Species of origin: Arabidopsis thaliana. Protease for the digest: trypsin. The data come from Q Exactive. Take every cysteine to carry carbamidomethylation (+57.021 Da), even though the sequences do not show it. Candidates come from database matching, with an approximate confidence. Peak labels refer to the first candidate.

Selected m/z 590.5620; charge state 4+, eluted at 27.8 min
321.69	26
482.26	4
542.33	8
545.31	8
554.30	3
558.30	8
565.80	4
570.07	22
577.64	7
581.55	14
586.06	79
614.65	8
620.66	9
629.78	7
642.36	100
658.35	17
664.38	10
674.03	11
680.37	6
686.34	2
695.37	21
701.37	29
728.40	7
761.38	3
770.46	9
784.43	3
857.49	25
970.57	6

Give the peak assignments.
321.69 y5 2+ | 482.26 b4-H2O | 542.33 y9 2+ | 545.31 y4 | 558.30 y18 4+ | 577.64 y14 3+ | 586.06 precursor-H2O 4+ | 620.66 y15 3+ | 629.78 b10-H2O 2+ | 642.36 y5 | 658.35 y16 3+ | 686.34 b11-H2O 2+ | 701.37 y17 3+ | 728.40 y12 2+ | 770.46 y6 | 857.49 y7 | 970.57 y8

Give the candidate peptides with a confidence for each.
EKEIEM(+15.99)QKEDLLSKPEQIR (99%)